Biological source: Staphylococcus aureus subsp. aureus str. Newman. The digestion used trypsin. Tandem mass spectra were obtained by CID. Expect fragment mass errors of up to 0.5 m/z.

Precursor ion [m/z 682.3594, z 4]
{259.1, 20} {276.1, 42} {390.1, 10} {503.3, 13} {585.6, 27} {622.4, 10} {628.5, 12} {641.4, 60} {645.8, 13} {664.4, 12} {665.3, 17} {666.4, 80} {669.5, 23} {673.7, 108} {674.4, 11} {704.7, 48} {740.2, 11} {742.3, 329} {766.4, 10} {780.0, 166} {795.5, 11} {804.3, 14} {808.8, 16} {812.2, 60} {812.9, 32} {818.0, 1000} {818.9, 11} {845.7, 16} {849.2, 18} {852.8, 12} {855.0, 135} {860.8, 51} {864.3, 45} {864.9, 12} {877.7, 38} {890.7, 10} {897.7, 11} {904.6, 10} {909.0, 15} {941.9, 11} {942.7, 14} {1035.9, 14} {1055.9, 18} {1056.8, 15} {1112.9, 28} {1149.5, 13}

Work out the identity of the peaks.
673.7 y5 | 666.4 y16^3 | 704.7 y17^3 | 1112.9 y18^2 | 742.3 y18^3 | 780.0 y19^3 | 818.0 y20^3 | 860.8 y21^3

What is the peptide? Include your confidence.
FQNIIDIEHQLK[Label:13C(6)15N(2)]EHQGDLEYLK[Label:13C(6)15N(2)] 99%

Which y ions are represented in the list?
y5, y16, y17, y18, y19, y20 and y21.

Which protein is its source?
Carbamoyl phosphate synthase large chain (carB, A6QGA4), residues 462 to 483.

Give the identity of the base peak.
The annotation at m/z 818.0 is y20^3, which stands for the last 20 residues (NIIDIEHQLKEHQGDLEYLK), charge 3+.